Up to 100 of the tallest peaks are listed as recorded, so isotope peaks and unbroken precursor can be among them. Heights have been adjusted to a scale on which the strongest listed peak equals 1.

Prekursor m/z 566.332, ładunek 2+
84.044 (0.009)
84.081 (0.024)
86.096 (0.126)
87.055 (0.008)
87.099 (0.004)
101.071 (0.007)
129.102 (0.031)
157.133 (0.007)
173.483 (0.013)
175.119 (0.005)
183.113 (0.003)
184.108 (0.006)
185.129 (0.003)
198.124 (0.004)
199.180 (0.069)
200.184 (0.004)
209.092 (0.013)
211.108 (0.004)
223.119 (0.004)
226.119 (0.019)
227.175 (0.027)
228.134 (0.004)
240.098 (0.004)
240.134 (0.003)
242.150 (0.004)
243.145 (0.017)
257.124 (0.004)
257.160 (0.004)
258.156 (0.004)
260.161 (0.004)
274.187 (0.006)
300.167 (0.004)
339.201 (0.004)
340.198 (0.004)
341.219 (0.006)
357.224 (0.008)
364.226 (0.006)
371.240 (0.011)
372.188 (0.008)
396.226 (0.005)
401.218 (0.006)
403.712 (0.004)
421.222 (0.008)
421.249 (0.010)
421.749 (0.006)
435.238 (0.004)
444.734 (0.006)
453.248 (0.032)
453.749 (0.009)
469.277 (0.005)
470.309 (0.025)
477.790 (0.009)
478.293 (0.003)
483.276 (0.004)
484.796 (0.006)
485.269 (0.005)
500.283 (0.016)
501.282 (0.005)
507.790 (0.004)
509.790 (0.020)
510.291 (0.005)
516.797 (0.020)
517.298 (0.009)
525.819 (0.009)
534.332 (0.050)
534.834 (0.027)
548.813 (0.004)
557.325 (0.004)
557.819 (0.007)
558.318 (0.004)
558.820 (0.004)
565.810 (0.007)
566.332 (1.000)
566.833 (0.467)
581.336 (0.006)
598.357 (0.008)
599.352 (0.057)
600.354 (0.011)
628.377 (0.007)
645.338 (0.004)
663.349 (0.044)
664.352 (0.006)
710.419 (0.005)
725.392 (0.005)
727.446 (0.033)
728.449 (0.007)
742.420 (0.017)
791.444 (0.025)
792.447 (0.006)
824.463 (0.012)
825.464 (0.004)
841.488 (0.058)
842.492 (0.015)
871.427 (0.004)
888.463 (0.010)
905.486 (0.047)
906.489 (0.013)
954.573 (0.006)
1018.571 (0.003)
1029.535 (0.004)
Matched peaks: y2 (274.19), y3 (421.22), y5 (663.35), y6 (791.44), y6 2+ (396.23), y7 (905.49), y7 2+ (453.25), y8 (1018.57), y8 2+ (509.79), b2 (227.18), b3 (341.22), b5 (598.36), b8 2+ (507.79), y2-NH3 (257.16), y3-CH4SO (357.22), y4-CH4SO (470.31), y5-CH4SO (599.35), y5-H2O (645.34), y6-CH4SO (727.45), y6-CH4SO 2+ (364.23), y7-CH4SO (841.49), y7-NH3 (888.46), y7-CH4SO 2+ (421.25), y7-NH3 2+ (444.73), y8-CH4SO (954.57), y8-CH4SO 2+ (477.79), a2 (199.18), prec-CH4SO 2+ (534.33), prec-H2O 2+ (557.33), prec-NH3 2+ (557.82), prec 2+ (566.33), internal LN (228.13), internal NK (243.15), internal NKE (372.19), internal LNKE (485.27), E-H2O immonium (84.04), K-NH3 immonium (84.08), L/I immonium (86.10), N immonium (87.06), L/I immonium iso1 (87.10), a2 iso1 (200.18), y7-CH4SO 2+ iso1 (421.75), y7 2+ iso1 (453.75), y8-CH4SO 2+ iso1 (478.29), y8 2+ iso1 (510.29), prec-CH4SO 2+ iso1 (534.83), prec-NH3 2+ iso1 (558.32), prec-NH3 2+ iso2 (558.82), prec 2+ iso1 (566.83), y5-CH4SO iso1 (600.35), y5 iso1 (664.35), y6-CH4SO iso1 (728.45), y6 iso1 (792.45), y7-CH4SO iso1 (842.49), y7 iso1 (906.49)
Putative peptide: LLNKEIM[+15.9949]RV
Reliability: firm
Other candidates: nothing close
Chemical formula: C49H90N14O14S
Calculated mass: 1130.6482 Da
Backbone bonds with an ion: 8 of 8
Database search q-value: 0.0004
Precursor neutral mass: 1130.649 Da
Residues whose order the peaks leave open: none

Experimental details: Organism: Homo sapiens. Sample conditions: run type: fraction series; strain: SK-N-MC expressing HLA-A*02:01; material: cells; health: Ewing sarcoma; treatment: interferon gamma; dose: 100 IU/mL; time: 24 h; extract: HLA class I peptides (bb7.2 immunoprecipitation); fraction: 10. The workflow contained no protease digestion step. For these measurements the instrument was Orbitrap Fusion and fragmentation was done by HCD.